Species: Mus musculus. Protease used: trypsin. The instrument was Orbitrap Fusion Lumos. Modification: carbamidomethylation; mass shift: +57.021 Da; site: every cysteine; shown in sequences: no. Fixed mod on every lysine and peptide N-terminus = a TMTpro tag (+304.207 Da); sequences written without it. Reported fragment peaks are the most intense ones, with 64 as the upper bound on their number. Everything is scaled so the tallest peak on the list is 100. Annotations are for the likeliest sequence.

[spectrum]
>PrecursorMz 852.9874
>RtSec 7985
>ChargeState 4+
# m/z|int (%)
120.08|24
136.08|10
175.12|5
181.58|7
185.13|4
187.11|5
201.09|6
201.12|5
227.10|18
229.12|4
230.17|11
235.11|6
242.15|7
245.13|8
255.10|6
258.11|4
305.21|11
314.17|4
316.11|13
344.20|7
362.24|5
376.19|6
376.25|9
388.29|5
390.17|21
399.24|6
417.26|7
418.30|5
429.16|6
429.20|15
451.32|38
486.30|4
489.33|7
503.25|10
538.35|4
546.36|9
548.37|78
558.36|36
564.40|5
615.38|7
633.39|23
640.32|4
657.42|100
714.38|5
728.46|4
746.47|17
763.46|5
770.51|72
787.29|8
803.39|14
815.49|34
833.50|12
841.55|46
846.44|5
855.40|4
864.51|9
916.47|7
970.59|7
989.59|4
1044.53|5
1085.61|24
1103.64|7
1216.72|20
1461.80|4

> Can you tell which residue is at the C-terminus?
Lysine, written K.

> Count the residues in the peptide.
The peptide is 26 residues long.

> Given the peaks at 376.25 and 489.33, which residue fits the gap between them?
The match is leucine or isoleucine (L/I): gap 113.08, residue mass 113.08.

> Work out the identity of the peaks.
y1 at 451.32; y2 at 548.37; y4 at 763.46; y5 at 864.51; b1 at 376.25; b2 at 489.33; b3 at 546.36; b4 at 633.39; b5 at 746.47; b6 at 833.50; b8 at 989.59; b9 at 1103.64; b10 at 1216.72; b4-18 at 615.38; b5-18 at 728.46; b6-18 at 815.49; int PFV at 344.20; int PEY at 390.17; int LPEY at 503.25; int PFVLQE at 714.38; Imm-F at 120.08; Imm-Y at 136.08; whole tag at 305.21

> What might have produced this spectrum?
ALGSISVGNLPEYLPFVLQEITSQPK
Match probability: 99%